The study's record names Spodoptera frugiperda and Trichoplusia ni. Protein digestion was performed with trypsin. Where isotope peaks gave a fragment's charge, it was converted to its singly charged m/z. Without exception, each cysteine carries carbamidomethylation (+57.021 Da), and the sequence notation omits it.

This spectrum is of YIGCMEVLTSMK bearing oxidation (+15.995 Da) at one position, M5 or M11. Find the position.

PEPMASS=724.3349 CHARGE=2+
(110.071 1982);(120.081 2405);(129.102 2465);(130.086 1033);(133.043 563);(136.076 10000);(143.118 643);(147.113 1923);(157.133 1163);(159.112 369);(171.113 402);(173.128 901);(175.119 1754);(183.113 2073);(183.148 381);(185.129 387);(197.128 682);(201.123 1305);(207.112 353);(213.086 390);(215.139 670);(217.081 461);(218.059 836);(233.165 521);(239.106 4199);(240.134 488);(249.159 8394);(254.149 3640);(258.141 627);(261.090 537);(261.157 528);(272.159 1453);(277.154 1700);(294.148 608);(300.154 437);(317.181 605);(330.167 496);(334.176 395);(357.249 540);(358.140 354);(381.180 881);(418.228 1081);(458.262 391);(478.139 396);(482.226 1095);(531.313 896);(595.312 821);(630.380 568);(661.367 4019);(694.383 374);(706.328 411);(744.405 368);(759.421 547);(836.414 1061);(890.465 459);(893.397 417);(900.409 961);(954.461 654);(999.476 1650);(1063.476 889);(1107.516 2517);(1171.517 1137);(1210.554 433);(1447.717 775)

The site is M11, and the peptide is written YIGCMEVLTSM(ox)K. ion(s): y3 at 381.180, y4 at 482.226 and y5 at 595.312 | fits: M11 | does not fit: M5.

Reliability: near certain, 99%
Marked peaks: 136.08 Imm-Y, 249.16 a2, 1107.52 y10-CH4SO, 129.10 y1-H2O, 147.11 y1, 277.15 b2, 1171.52 y10, 482.23 y4, 418.23 y4-CH4SO, 130.09 y1-NH3, 531.31 y5-CH4SO, 381.18 y3, 595.31 y5, 954.46 y8, 294.15 y2, 317.18 y3-CH4SO, 630.38 y6-CH4SO, 133.04 Imm-C(cam), 759.42 y7-CH4SO, 890.47 y8-CH4SO, 478.14 internal-GCME, 334.18 b3, 694.38 y6